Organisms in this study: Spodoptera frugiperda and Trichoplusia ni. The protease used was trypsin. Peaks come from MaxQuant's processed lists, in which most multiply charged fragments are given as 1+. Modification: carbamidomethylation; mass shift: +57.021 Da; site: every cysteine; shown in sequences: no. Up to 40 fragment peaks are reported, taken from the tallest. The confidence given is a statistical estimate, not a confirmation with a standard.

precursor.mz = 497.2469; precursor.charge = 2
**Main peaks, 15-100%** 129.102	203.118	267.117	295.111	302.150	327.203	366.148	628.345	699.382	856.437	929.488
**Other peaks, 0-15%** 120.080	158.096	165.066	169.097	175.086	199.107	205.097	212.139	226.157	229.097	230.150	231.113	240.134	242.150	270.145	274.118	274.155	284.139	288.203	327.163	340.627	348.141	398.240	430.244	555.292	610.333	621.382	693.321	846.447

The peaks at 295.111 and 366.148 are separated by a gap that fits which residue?
For a gap of 71.037, the match is alanine (A), with residue mass 71.037.

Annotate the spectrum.
120.08 -> imm(F), 169.10 -> int. AP, 199.11 -> int. PT, 205.10 -> y1, 212.14 -> int. TK-18, 226.16 -> int. KP, 230.15 -> int. TK, 231.11 -> b2-64, 267.12 -> a2, 270.15 -> int. APT, 284.14 -> y2-18, 295.11 -> b2, 302.15 -> y2, 327.20 -> int. PTK, 348.14 -> b3-18, 366.15 -> b3, 398.24 -> int. APTK, 430.24 -> y3, 610.33 -> y5-18, 628.35 -> y5, 699.38 -> y6, 846.45 -> y7

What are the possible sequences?
M[Oxidation]FAPTKPW, probability 0.99

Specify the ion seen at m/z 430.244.
The ion y3 accounts for m/z 430.244: the last 3 residues (KPW), charge 1+.

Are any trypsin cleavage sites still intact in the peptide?
No, none.

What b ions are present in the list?
b2 and b3.

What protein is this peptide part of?
LOW QUALITY PROTEIN: 60S ribosomal protein L4 (LOC118281114, A0A9R0F2P5, Spodoptera frugiperda), residues 105 to 112; it is shared, with other genes numbering 2.